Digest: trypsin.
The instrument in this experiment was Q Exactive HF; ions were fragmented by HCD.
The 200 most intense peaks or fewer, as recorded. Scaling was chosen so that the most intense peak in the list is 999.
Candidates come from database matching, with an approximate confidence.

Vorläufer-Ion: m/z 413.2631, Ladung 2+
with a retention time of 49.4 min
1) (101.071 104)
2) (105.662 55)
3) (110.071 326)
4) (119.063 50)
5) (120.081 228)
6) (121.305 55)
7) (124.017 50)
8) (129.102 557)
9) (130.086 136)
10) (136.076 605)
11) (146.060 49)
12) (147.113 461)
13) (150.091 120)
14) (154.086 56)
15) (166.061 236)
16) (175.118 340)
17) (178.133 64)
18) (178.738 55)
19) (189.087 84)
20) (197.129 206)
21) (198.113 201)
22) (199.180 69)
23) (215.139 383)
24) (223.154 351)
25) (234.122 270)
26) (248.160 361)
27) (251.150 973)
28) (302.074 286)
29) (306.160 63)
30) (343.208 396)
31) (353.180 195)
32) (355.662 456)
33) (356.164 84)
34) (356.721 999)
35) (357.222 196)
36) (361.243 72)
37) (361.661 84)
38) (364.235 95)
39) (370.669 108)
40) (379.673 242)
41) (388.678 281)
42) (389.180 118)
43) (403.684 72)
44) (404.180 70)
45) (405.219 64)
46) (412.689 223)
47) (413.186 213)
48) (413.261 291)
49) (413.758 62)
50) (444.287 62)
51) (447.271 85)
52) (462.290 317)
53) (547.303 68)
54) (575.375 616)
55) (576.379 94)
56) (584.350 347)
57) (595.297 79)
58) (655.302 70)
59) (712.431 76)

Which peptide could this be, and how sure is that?
LHITLTK
Confidence: 99%

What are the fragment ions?
356.721: y6^2, 251.150: b2, 575.375: y5, 129.102: y1-18, 147.113: y1, 215.139: IT internal, 248.160: y2, 223.154: a2, 110.071: Imm-H, 462.290: y4, 413.261: precursor^2, 197.129: IT-18 internal, 357.222: y6^2 isotope, 130.086: y1-17, 364.235: b3, 576.379: y5 isotope, 447.271: b4-18, 712.431: y6, 361.243: y3, 413.758: precursor^2 isotope

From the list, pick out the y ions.
y1, y2, y3, y4, y5 and y6.

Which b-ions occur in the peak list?
b2 and b3.